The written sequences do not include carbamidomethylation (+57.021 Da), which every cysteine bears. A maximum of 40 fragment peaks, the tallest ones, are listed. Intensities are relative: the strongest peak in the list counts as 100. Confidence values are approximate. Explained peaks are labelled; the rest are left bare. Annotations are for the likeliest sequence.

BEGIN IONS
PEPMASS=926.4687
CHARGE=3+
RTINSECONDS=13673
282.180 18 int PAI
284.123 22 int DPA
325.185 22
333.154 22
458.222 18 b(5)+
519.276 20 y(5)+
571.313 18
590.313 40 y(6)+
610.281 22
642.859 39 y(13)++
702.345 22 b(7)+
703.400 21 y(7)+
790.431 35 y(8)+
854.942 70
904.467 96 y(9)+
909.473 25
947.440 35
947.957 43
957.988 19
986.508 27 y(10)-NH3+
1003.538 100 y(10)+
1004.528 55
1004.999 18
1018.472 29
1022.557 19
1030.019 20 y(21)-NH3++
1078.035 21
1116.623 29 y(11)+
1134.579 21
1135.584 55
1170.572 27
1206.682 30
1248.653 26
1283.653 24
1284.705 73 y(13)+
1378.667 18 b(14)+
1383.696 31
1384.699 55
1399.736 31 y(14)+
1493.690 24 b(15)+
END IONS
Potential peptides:
1. LSGEALMGTQGYGIDPAIVNSIASDVAK (90%)
Molecular formula: C120H197N31O42S | Calculated monoisotopic mass: 2776.3953 Da | Order taken from the database: L1-A5, L6-M7, G8-I14, P16-A17, S24-K28

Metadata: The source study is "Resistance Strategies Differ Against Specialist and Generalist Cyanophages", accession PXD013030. The sample: organism: Synechococcus; treatment: cyanophage infection. The digesting enzyme was trypsin. Acquired on Q Exactive with HCD.